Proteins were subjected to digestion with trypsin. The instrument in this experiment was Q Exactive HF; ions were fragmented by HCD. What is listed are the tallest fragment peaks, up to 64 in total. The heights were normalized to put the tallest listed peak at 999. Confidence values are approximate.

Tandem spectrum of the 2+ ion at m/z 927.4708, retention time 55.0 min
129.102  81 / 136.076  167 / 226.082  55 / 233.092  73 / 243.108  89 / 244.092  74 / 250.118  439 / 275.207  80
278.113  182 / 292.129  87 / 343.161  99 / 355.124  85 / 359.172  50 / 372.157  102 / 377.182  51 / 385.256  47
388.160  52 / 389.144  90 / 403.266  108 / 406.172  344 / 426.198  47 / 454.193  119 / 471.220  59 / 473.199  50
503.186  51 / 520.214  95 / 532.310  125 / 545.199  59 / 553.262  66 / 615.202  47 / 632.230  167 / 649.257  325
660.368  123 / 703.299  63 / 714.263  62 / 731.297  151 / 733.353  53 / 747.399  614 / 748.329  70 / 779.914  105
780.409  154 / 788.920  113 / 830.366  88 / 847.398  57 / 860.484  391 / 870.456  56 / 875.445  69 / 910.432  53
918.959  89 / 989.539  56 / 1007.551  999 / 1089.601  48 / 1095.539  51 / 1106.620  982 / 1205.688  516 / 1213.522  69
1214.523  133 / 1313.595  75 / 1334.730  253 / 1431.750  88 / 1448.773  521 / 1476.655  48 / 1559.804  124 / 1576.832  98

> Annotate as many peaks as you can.
275.207 y2
403.266 y3
532.310 y4
660.368 y5
747.399 y6
860.484 y7
1007.551 y8
1106.620 y9
1205.688 y10
1334.730 y11
1448.773 y12
1576.832 y13
788.920 y13++
870.456 y14++
278.113 b2
406.172 b3
520.214 b4
649.257 b5
748.329 b6
847.398 b7
129.102 y1-H2O
385.256 y3-H2O
989.539 y8-H2O
1089.601 y9-NH3
1431.750 y12-NH3
1559.804 y13-NH3
779.914 y13-H2O++
780.409 y13-NH3++
388.160 b3-H2O
389.144 b3-NH3
503.186 b4-NH3
632.230 b5-NH3
731.297 b6-NH3
830.366 b7-NH3
250.118 a2
918.959 parent-NH3++
226.082 internal NE-H2O
243.108 internal QN
244.092 internal NE
292.129 internal YQ
343.161 internal NEV
471.220 internal QNEV
473.199 internal SQEQ
136.076 Imm-Y

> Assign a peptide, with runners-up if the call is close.
* NYQNEVVFLSQEQKK (0.99)

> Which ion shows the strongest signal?
The ion at m/z 1007.551 is y8, corresponding to the last 8 residues (FLSQEQKK), charge 1+.

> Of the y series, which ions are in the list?
y2, y3, y4, y5, y6, y7, y8, y9, y10, y11, y12, y13 and y14.

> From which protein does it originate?
Cationic outer membrane protein OmpH (ompH_2, D8DT45), residues 68 to 82.